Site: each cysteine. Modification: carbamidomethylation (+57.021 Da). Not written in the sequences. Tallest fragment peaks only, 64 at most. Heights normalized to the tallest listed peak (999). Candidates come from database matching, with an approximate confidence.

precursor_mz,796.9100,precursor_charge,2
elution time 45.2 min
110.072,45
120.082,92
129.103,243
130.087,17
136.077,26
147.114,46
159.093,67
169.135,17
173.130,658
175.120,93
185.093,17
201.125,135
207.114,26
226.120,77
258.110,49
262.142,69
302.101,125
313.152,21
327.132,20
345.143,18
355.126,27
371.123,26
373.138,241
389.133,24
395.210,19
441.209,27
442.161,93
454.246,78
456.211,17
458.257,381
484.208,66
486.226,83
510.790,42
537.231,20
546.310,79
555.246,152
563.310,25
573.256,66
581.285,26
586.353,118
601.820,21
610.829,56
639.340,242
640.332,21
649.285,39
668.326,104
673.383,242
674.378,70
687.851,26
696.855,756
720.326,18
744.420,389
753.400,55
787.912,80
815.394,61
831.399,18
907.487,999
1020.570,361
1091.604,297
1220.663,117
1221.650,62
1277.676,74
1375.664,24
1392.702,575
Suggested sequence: SIN(deam)GEAIYASKPWR (90%)
Formula: C72H109N19O22 | Source protein: Tissue alpha-L-fucosidase (FUCA1, P04066) | Location: 363-376
Peak labels: 136.077 -> imm. Y | 159.093 -> imm. W | 173.130 -> a2 | 175.120 -> y1 | 201.125 -> b2 | 258.110 -> int. GEA | 302.101 -> int. N(deam)GE | 373.138 -> int. N(deam)GEA | 454.246 -> y7^2 | 458.257 -> y3 | 484.208 -> b5-H2O | 510.790 -> y8^2 | 546.310 -> y9^2 | 555.246 -> b6-H2O | 573.256 -> b6 | 586.353 -> y4 | 601.820 -> y10-H2O^2 | 610.829 -> y10^2 | 639.340 -> y11^2 | 668.326 -> b7-H2O | 673.383 -> y5 | 687.851 -> y12-H2O^2 | 696.855 -> y12^2 | 744.420 -> y6 | 753.400 -> y13^2 | 787.912 -> parent-H2O^2 | 831.399 -> b8-H2O | 907.487 -> y7 | 1020.570 -> y8 | 1091.604 -> y9 | 1220.663 -> y10 | 1277.676 -> y11 | 1375.664 -> y12-NH3 | 1392.702 -> y12

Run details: Sample: Homo sapiens. The technique used to fragment the peptides was HCD.